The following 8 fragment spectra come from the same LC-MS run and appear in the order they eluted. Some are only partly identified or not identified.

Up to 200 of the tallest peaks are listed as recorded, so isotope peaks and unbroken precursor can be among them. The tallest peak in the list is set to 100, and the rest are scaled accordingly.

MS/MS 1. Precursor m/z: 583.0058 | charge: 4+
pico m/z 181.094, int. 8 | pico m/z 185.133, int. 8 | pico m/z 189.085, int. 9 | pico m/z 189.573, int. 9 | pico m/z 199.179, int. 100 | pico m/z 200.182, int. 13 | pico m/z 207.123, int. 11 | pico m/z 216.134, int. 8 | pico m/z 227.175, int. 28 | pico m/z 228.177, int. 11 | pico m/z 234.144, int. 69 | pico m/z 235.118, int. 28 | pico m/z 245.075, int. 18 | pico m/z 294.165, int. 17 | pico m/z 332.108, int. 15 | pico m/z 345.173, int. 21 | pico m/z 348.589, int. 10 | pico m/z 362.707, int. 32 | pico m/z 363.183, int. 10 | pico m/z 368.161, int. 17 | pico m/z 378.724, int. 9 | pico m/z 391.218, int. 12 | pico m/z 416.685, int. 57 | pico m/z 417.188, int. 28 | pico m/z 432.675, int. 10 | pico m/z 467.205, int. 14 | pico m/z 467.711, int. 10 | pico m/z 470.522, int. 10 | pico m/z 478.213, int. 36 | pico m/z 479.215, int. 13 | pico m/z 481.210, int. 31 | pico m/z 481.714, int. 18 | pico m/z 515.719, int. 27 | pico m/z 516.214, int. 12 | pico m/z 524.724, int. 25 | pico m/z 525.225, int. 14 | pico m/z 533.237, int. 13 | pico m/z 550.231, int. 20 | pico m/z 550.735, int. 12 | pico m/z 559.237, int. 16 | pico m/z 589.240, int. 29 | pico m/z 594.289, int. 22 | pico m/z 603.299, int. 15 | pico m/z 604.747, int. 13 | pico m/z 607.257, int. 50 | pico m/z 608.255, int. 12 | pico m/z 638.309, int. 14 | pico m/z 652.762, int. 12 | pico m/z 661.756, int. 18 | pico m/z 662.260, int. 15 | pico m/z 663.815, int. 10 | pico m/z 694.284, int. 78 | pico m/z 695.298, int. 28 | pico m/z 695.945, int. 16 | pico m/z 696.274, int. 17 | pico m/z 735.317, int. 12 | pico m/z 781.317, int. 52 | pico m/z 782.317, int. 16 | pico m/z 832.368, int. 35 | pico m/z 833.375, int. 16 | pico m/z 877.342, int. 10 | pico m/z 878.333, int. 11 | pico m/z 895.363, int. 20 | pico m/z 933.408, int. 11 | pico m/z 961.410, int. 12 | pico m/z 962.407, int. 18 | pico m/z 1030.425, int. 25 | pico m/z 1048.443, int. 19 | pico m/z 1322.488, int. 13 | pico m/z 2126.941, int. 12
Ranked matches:
  ILPHRPDNDESC[Carbamidomethyl]NSSEDESK, probability 90%
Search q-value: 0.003; Protein: Autotaxin (Enpp2, Q9R1E6)
Fragment matches: 199.179 a2; 694.284 y6; 234.144 y2; 781.317 y7; 607.257 y5; 478.213 y4; 589.240 y5-H2O; 235.118 internal PH; 227.175 b2; 594.289 b10^2+; 345.173 y3-H2O; 895.363 y8; 1048.443 b18^2+; 245.075 internal DE; 294.165 internal HR; 782.317 y7 M+1; 603.299 internal PHRPD; 332.108 internal DES; 479.215 y4 M+1; 200.182 a2 M+1; 608.255 y5 M+1; 391.218 internal PHR; 207.123 internal PH-CO; 228.177 b2 M+1; 878.333 y8-NH3; 877.342 y8-H2O; 363.183 y3; 216.134 y2-H2O

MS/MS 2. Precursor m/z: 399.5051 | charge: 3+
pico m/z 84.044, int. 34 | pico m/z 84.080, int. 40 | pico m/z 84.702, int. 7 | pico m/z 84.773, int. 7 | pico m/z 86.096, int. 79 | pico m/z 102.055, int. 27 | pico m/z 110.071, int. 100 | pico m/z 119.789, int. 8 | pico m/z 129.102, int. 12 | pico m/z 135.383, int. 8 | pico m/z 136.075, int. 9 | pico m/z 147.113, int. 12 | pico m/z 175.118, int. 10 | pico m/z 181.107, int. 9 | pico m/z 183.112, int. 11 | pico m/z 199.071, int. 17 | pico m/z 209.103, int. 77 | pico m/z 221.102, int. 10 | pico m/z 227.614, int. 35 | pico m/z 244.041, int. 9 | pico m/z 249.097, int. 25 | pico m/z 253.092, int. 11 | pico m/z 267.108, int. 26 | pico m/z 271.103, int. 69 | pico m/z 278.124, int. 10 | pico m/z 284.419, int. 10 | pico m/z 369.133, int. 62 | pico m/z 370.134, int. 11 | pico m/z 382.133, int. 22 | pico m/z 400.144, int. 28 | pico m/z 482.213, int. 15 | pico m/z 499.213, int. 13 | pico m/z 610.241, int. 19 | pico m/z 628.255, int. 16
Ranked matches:
  AHC[Carbamidomethyl]LSEVEHD, probability 99%
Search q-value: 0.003; Protein: Albumin (Alb, P07724)
Fragment matches: 110.071 H immonium; 86.096 L/I immonium; 209.103 b2; 271.103 y2; 369.133 b3; 84.044 E-H2O immonium; 102.055 E immonium; 267.108 internal EH; 249.097 internal EH-H2O; 382.133 y3-H2O; 610.241 y5-H2O; 628.255 y5; 482.213 b4; 499.213 y4; 370.134 b3 M+1; 253.092 y2-H2O; 181.107 a2

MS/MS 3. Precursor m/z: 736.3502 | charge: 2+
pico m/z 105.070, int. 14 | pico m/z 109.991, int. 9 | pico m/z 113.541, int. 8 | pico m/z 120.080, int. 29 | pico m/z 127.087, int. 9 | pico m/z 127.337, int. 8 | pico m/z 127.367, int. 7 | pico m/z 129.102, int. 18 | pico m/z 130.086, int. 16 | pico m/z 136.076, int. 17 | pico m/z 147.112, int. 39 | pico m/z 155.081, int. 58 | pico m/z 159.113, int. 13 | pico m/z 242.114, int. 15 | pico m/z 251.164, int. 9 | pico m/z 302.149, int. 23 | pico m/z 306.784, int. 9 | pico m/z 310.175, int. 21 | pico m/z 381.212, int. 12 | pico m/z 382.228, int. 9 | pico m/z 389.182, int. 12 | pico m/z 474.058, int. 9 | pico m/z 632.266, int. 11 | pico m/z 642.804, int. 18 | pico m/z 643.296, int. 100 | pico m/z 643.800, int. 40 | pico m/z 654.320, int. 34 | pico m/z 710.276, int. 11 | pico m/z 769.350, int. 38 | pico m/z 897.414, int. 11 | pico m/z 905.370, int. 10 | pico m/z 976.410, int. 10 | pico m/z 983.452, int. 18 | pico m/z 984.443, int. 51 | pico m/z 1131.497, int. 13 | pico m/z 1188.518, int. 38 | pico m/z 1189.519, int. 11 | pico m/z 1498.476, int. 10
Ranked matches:
  VSPGFSQN[Deamidated]C[Carbamidomethyl]LAYK, probability 98%
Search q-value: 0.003; Protein: Autotaxin (Enpp2, Q9R1E6)
Fragment matches: 643.296 y11^2+; 155.081 internal PG; 984.443 y8; 643.800 y11^2+ M+1; 147.112 y1; 769.350 y6; 1188.518 y10; 654.320 y5; 120.080 F immonium; 302.149 internal PGF; 310.175 y2; 129.102 y1-H2O; 136.076 Y immonium; 130.086 y1-NH3; 242.114 internal SPG; 1131.497 y9; 159.113 a2; 381.212 y3; 389.182 internal SPGF; 1189.519 y10 M+1; 632.266 internal PGFSQN[Deamidated]; 897.414 y7; 127.087 internal PG-CO

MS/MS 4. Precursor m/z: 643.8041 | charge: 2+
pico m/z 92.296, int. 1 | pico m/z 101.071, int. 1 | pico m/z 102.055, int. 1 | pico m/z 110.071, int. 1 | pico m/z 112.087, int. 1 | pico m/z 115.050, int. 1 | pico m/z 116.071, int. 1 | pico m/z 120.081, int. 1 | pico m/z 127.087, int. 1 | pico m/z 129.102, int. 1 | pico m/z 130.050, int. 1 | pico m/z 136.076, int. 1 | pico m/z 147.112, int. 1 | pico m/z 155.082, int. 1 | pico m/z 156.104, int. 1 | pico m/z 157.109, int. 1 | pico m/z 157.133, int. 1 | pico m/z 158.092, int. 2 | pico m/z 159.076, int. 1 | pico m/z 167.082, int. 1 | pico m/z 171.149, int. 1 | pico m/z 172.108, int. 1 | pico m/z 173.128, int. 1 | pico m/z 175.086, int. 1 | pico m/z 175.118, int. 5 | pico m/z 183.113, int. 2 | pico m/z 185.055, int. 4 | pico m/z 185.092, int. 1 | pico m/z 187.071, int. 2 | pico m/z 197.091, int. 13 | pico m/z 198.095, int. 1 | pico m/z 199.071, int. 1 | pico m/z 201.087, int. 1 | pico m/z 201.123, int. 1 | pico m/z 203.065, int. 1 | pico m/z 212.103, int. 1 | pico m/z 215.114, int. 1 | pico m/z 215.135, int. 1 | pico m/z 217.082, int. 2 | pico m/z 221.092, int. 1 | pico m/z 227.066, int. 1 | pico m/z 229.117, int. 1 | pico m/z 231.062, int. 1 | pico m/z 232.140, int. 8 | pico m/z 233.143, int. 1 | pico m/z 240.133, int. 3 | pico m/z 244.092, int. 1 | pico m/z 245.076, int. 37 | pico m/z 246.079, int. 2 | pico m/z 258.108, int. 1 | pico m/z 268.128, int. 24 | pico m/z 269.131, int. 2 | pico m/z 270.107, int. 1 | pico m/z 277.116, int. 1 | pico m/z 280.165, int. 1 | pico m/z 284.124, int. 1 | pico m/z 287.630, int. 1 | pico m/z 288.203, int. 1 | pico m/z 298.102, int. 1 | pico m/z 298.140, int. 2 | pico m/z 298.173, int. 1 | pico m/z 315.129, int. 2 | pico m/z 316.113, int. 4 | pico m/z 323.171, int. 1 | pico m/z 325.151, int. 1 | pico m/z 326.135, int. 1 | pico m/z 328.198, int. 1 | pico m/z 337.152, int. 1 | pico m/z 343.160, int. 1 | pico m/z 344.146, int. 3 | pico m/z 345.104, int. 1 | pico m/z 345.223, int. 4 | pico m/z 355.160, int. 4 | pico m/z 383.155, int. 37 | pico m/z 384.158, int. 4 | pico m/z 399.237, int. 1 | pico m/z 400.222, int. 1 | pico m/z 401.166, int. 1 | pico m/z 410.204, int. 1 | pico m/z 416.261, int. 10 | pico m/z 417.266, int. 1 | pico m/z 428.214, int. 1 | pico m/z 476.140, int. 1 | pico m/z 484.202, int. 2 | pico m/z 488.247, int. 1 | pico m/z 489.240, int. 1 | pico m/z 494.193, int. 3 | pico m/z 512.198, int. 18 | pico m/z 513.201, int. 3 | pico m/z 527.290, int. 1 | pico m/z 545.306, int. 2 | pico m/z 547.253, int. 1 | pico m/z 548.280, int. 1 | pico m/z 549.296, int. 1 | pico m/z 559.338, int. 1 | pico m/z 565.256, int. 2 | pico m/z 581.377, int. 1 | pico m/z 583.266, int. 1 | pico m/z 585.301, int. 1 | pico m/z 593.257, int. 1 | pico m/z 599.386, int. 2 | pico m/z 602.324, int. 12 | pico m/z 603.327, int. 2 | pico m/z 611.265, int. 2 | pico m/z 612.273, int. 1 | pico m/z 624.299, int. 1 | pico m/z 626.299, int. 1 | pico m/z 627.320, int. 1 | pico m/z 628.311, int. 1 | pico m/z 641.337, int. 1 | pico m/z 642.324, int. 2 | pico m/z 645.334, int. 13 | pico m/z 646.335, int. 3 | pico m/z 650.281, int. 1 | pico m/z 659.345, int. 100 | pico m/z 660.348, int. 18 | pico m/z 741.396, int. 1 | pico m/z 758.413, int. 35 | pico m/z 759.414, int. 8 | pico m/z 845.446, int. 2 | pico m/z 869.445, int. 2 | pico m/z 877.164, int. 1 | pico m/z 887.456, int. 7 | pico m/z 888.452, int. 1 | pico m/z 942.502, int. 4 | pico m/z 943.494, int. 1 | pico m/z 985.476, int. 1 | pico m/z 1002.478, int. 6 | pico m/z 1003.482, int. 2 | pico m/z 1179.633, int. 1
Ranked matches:
  DDNPSLPPFER, probability 75%
  anything else, probability 25%
Fragment matches: 758.413 y6; 759.414 y6 M+1; 175.118 y1; 942.502 y8; 845.446 y7; 158.092 y1-NH3; 345.104 b3; 323.171 y5^2+; 231.062 b2; 102.055 E immonium; 548.280 y4; 628.311 y5-NH3; 203.065 a2; 112.087 R-NH3 immonium; 627.320 y5-H2O; 157.109 y1-H2O; 741.396 y6-NH3; 120.081 F immonium

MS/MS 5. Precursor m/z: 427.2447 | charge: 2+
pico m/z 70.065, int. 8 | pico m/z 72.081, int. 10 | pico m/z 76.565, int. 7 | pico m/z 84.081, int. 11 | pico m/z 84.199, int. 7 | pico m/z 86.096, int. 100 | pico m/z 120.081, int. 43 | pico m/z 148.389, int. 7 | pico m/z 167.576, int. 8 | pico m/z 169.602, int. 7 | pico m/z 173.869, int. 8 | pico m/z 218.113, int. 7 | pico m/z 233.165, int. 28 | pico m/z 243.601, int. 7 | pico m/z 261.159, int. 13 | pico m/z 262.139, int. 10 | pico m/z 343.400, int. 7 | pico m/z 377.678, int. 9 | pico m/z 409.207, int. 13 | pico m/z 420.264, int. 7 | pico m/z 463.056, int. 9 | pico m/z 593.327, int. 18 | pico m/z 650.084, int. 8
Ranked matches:
  IFLAFDK, probability 75%
  anything else, probability 25%
Fragment matches: 86.096 L/I immonium; 120.081 F immonium; 233.165 a2; 593.327 y5; 261.159 b2; 409.207 y3; 84.081 K-NH3 immonium; 262.139 y2

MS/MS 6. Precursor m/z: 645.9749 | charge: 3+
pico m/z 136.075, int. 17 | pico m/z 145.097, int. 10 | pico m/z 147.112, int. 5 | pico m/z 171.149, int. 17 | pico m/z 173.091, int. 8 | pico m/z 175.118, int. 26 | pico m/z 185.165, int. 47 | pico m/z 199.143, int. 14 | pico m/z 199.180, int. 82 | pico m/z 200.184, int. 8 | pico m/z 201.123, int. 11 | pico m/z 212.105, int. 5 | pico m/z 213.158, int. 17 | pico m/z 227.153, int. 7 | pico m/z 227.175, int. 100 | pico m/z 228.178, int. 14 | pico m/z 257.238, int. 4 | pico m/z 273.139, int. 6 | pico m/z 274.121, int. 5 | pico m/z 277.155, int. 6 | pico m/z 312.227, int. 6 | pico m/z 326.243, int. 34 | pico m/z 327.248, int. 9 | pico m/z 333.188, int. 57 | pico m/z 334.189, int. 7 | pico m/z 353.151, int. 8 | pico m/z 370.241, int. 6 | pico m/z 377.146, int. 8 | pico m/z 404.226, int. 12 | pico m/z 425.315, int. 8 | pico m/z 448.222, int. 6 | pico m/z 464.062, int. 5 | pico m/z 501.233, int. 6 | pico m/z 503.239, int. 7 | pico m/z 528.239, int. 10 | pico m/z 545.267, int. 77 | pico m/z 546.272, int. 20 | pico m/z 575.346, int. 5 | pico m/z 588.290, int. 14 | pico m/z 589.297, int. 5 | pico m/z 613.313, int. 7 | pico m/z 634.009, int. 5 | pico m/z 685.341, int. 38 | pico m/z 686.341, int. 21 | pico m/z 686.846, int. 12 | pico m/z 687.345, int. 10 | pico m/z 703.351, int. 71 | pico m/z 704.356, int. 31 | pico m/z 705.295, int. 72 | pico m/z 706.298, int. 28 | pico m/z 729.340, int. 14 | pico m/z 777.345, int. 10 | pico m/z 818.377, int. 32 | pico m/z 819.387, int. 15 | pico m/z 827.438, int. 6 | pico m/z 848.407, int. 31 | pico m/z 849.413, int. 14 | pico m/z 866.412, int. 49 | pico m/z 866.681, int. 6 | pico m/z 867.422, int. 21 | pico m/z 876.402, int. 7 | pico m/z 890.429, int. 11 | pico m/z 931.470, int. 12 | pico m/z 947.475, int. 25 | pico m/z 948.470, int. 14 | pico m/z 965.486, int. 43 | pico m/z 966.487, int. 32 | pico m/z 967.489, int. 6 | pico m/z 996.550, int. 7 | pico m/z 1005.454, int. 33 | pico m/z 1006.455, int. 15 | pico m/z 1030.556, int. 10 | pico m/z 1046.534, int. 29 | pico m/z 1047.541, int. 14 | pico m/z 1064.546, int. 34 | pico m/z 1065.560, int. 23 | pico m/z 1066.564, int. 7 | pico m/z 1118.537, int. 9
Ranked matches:
  N[Deamidated]LKQEDFELLC[Carbamidomethyl]PDGTR, probability 80%
  NLKQ[Deamidated]EDFELLC[Carbamidomethyl]PDGTR, probability 15%
The peaks do not settle the modification site.
Fragment matches under the best match: 545.267 y5; 705.295 y6; 333.188 y3; 1005.454 b8; 818.377 y7; 706.298 y6 M+1; 175.118 y1; 546.272 y5 M+1; 1006.455 b8 M+1; 819.387 y7 M+1; 729.340 b6; 931.470 y8; 201.123 a2; 528.239 y5-NH3; 1118.537 b9; 353.151 y6^2+; 334.189 y3 M+1; 876.402 b7; 503.239 b8^2+; 448.222 y4; 273.139 y5^2+; 501.233 internal KQED

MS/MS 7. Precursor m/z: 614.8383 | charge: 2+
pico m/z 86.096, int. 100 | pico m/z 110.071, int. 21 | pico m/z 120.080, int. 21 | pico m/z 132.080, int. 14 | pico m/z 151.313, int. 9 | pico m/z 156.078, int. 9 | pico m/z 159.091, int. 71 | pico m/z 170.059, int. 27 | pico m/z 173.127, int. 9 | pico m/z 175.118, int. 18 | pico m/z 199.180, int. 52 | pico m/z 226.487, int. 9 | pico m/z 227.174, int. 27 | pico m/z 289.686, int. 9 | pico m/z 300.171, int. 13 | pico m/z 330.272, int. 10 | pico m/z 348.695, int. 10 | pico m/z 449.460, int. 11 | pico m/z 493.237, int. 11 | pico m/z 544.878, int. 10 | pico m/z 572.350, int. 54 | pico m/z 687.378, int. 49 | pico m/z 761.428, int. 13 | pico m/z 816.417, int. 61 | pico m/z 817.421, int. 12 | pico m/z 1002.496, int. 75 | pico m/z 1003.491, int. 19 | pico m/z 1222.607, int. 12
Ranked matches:
  LLWEN[Deamidated]GNLLR, probability 99%
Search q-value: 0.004; Protein: Complement C3 (C3, P01027)
Fragment matches: 86.096 L/I immonium; 1002.496 y8; 159.091 W immonium; 816.417 y7; 572.350 y5; 199.180 a2; 687.378 y6; 227.174 b2; 1003.491 y8 M+1; 175.118 y1; 300.171 internal LW; 817.421 y7 M+1; 493.237 y8-NH3^2+

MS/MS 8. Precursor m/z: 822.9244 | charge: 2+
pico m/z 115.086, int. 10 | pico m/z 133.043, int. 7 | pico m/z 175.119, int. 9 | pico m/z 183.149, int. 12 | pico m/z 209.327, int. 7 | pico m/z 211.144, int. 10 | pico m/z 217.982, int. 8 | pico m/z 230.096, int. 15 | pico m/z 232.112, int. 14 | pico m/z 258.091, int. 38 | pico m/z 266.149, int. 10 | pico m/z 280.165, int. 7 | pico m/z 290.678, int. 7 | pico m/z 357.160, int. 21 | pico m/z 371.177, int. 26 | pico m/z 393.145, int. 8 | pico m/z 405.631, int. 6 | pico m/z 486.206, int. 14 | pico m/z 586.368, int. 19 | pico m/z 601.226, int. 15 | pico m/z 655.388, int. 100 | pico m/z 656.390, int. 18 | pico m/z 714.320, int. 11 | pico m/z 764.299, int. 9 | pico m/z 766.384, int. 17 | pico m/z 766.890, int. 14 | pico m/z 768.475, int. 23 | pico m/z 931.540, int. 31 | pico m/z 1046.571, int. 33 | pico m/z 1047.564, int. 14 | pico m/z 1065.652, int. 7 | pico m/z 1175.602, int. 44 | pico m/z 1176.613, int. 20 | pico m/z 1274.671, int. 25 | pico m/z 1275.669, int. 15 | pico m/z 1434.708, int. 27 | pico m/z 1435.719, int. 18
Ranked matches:
  LPC[Carbamidomethyl]VEDYLS[Dehydrated]AILNR, probability 90%
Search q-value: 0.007; Protein: Albumin (Alb, P07724)
Fragment matches: 655.388 y6; 1175.602 y10; 258.091 internal PC[Carbamidomethyl]; 1046.571 y9; 931.540 y8; 1434.708 y12; 371.177 b3; 1274.671 y11; 768.475 y7; 357.160 internal PC[Carbamidomethyl]V; 1176.613 y10 M+1; 586.368 y5; 1435.719 y12 M+1; 656.390 y6 M+1; 766.384 y13^2+; 1275.669 y11 M+1; 601.226 internal PC[Carbamidomethyl]VED; 230.096 internal PC[Carbamidomethyl]-CO; 766.890 y13^2+ M+1; 486.206 internal PC[Carbamidomethyl]VE; 183.149 a2; 714.320 b6; 211.144 b2; 764.299 internal PC[Carbamidomethyl]VEDY; 175.119 y1; 133.043 C(cam) immonium

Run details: Biological source: Mus musculus. The study profiles the proteins of mouse cochlear endolymph and perilymph to infer their roles in cochlear homeostasis. Fluid from C57BL/6J mice was analysed by LC-MS/MS. Inner ear fluid proteins separated by in-gel digestion, then LC-MS/MS on a Q Exactive. Digestion: trypsin. Mass spectrometer: Q Exactive.